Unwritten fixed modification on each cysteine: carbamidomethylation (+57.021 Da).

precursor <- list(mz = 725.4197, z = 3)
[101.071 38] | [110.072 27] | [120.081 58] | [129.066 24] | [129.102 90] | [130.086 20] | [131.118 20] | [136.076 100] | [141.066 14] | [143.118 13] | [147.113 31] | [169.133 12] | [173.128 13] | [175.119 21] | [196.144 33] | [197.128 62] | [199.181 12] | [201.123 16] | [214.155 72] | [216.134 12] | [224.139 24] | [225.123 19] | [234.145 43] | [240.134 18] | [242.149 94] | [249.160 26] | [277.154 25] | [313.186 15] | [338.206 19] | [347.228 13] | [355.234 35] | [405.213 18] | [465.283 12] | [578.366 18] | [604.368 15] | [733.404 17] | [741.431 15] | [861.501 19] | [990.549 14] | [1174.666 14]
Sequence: QLLQLYLQALEKEGSLLSK 0.99
Elemental formula: C99H168N24O30
Theoretical neutral mass: 2173.2358 Da
Cleavages seen: 10 of 18
Taxon: Homo sapiens
Order not fixed by the main ion series: Q1-L2, Q4-Q8, A9-L10, G14-L16
Peak labels: 101.071 is a1; 129.102 is y1-H2O; 130.086 is y1-NH3; 136.076 is Y immonium; 147.113 is y1; 173.128 is internal-SL-CO; 201.123 is internal-SL; 214.155 is a2; 216.134 is y2-H2O; 224.139 is b2-H2O; 225.123 is b2-NH3; 234.145 is y2; 242.149 is b2; 249.160 is internal-LY-CO; 277.154 is internal-LY; 313.186 is internal-LQA; 338.206 is b3-NH3; 347.228 is y3; 355.234 is b3; 405.213 is internal-QLY; 465.283 is b4-H2O; 578.366 is b5-H2O; 604.368 is y6; 733.404 is y7; 741.431 is b6-H2O; 861.501 is y8; 990.549 is y9; 1174.666 is y11

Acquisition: The sample analysed here came from Homo sapiens. Sample conditions: strain: HUVEC (primary human umbilical vein endothelial cells); material: endothelial cells; extract: cytoplasmic protein fraction; treatment: untreated control; method: Q Exactive, data-dependent acquisition, label-free. Proteins were subjected to digestion with trypsin. Dissociation method: HCD.